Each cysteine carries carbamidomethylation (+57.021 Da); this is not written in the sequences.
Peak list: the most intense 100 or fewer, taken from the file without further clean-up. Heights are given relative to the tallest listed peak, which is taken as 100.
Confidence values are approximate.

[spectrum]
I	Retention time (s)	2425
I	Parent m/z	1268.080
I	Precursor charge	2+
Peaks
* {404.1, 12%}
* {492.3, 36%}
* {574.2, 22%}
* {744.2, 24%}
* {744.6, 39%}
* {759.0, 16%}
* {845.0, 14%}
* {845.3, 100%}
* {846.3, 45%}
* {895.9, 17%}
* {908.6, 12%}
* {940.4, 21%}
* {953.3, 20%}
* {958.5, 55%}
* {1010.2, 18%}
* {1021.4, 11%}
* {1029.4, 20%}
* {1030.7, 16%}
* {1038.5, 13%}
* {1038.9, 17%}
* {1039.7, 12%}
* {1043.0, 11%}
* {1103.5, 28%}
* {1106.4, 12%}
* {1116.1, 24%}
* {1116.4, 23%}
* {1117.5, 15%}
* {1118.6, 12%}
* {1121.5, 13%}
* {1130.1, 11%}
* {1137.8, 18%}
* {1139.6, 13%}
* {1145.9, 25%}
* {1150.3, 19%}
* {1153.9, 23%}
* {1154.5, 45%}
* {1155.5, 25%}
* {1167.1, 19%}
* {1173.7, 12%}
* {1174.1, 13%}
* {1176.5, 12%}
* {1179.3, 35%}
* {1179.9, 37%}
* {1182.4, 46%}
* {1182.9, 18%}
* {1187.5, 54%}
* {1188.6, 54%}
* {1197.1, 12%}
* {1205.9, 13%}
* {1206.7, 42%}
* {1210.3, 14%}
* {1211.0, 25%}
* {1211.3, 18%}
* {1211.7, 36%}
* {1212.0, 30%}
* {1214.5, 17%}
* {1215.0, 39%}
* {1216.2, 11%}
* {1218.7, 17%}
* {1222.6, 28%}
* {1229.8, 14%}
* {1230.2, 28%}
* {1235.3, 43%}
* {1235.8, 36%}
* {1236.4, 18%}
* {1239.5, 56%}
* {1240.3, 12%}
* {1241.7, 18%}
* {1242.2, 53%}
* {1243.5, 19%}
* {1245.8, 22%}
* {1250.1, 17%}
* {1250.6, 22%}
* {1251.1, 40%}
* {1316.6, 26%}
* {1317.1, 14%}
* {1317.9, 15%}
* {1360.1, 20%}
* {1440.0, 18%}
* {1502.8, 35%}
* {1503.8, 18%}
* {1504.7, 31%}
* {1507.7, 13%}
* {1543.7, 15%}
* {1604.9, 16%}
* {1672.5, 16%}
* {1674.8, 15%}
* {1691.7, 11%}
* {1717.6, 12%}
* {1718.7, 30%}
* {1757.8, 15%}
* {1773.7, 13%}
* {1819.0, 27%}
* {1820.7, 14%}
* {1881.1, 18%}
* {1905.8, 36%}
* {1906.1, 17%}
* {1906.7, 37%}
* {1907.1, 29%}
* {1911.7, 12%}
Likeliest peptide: TASAEGLSTNTGEEASAITHDETSR
Match confidence: near certain, 99%
Alternative assignments: -
Matched intensity: 27%
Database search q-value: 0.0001
Residues whose order the peaks leave open: T1-A2, S3-E5, N10-T11, G12-E13, H20-D21, E22-R25
Assigned peaks: [(492.3, "y4"), (744.6, "y6"), (845.3, "y7"), (846.3, "y7 isotope"), (940.4, "y8-H2O"), (958.5, "y8"), (1010.2, "y19++"), (1029.4, "y9"), (1038.5, "y20++"), (1116.4, "y10"), (1117.5, "y10 isotope"), (1182.4, "y23++"), (1187.5, "y11"), (1316.6, "y12"), (1502.8, "y14"), (1503.8, "y14 isotope"), (1717.6, "y16"), (1819.0, "y17"), (1905.8, "y18")]

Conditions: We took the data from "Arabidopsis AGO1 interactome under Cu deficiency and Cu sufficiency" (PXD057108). Taxonomy: Arabidopsis thaliana. The study searches for proteins interacting with ARGONAUTE 1 (AGO1) in Arabidopsis seedlings grown under copper deficiency or copper sufficiency. Twin-Strep-tagged AGO1 complexes from independent transgenic lines were affinity purified and identified by tandem MS, with a TST-GFP line as a control for nonspecific binding. The sample: strain: Col-0; material: seedlings; time: 12 days growth; extract: Strep-Tactin affinity purification of TST-AGO1 complexes. Protein digestion was performed with trypsin. Fragmentation: CID; instrument: Orbitrap Fusion. Low-resolution MS/MS; allow 0.5 m/z on fragment masses.